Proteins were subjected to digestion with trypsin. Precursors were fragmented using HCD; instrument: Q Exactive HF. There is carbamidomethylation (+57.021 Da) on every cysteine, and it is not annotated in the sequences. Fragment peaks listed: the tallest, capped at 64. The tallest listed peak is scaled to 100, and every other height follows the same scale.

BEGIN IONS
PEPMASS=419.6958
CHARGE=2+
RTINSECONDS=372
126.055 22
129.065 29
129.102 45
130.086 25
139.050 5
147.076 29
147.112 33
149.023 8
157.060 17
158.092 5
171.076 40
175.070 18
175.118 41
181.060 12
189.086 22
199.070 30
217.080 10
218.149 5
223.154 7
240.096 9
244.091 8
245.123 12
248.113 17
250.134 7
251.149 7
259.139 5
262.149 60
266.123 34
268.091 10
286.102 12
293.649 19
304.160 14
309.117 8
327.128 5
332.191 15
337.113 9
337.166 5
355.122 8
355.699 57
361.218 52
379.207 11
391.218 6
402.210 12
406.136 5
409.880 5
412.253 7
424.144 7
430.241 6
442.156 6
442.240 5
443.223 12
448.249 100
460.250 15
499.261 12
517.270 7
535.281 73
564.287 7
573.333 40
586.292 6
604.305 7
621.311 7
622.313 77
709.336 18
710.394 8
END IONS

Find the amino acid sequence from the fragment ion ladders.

Precursor at m/z 419.6958 and 2+, hence neutral mass 837.377 Da.

Series: y; read from: C-terminus; start: water plus a proton (19.018):
y1 175.118: +156.100 = R
y2 262.149: +87.031 = S
y3 361.218: +99.069 = V
y4 448.249: +87.031 = S
y5 535.281: +87.032 = S
y6 622.313: +87.032 = S
What remains between the final y ion and the whole peptide (MH+)? 216.07 = a gap, perhaps D + T, or E + S

Partial sequence: {216.07}SSSVSR.

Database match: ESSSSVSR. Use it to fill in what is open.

ES accounts for the 216.07 gap (calc. 216.075).
Total: 837.383 Da calculated, 837.377 Da from the precursor.

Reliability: 0.99
Ions assigned: {"SS-28 internal": 147.08, "SS-18 internal": 157.06, "y1-17": 158.09, "SS internal": 175.07, "y1": 175.12, "a2": 189.09, "b2-18": 199.07, "b2": 217.08, "y2-17": 245.12, "y5-18^2": 259.14, "y2": 262.15, "b3-18": 286.10, "y3": 361.22, "y4-18": 430.24, "y4": 448.25, "y5-18": 517.27, "y5": 535.28, "y6-18": 604.31, "y6": 622.31}
Probable second peptide in the scan: QHLPSTR, charge 2, m/z 419.73; its peaks: b2 266.12, b3 379.21, y4 460.25, y5 573.33, y6 710.39